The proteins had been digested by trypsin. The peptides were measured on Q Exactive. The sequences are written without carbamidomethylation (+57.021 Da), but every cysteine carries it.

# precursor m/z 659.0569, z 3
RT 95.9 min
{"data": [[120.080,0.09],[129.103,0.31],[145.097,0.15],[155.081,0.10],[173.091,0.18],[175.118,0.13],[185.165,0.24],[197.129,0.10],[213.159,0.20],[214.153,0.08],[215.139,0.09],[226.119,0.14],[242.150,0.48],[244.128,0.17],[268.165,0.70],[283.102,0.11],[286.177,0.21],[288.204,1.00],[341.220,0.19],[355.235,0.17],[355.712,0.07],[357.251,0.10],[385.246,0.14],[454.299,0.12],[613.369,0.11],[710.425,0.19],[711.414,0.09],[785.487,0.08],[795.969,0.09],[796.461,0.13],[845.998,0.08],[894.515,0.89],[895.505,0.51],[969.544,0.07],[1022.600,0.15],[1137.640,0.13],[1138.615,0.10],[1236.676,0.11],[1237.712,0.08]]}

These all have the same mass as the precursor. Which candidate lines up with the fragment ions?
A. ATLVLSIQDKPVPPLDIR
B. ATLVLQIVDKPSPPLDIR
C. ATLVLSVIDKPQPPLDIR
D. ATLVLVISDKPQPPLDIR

Answer: B

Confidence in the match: almost certain
Ion assignments: a2 145.097 | b2-H2O 155.081 | b2 173.091 | y1 175.118 | int. LV-CO 185.165 | int. TL-H2O 197.129 | int. LV 213.159 | int. TL 215.139 | int. LQ 242.150 | int. DK 244.128 | b3-H2O 268.165 | b3 286.177 | y2 288.204 | int. VLQ 341.220 | int. LQI 355.235 | y6(2+) 355.712 | a4 357.251 | b4 385.246 | y5 613.369 | y6 710.425 | y14(2+) 795.969 | y8 894.515 | y9 1022.600 | y10 1137.640 | y11 1236.676